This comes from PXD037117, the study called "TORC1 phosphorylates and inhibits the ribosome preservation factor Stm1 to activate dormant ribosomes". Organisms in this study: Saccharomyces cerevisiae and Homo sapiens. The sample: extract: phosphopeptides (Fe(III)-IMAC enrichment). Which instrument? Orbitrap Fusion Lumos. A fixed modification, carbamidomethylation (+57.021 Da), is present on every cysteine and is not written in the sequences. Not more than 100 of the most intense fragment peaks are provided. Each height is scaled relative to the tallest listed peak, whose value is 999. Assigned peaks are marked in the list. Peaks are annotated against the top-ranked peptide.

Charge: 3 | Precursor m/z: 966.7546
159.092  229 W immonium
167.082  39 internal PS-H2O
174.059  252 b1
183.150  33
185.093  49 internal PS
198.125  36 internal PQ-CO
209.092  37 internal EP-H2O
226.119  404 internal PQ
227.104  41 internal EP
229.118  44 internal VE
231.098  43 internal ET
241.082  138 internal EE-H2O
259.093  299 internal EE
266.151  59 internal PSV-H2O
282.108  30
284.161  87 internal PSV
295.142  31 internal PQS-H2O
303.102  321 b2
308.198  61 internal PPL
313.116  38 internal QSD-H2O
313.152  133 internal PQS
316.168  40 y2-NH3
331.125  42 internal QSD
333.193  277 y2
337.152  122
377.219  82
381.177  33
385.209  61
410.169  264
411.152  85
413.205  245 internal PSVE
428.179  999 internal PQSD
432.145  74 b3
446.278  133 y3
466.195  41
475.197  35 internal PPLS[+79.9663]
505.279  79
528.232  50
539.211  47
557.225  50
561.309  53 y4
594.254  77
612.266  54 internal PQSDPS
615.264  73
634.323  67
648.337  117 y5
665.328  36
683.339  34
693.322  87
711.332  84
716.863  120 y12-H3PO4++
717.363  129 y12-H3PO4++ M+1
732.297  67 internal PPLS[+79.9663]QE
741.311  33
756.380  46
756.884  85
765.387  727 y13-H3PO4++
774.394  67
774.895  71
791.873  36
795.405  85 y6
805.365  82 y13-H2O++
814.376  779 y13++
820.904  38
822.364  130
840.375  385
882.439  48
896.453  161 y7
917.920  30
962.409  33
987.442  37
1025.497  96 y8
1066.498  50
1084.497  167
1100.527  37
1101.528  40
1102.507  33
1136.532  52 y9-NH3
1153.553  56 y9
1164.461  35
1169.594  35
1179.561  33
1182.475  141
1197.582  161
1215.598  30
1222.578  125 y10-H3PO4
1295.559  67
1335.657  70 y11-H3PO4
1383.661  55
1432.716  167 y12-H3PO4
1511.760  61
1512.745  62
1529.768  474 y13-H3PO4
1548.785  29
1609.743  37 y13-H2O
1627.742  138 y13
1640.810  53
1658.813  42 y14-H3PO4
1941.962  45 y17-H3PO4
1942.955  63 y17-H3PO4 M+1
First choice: [+42.0106]-MEEPQSDPSVEPPLS[+79.9663]QETFSDLWK
Conf.: 99%
Monoisotopic mass: 2897.2354 Da
Residues whose order the peaks leave open: P4-E11, P12-S15, W23-K24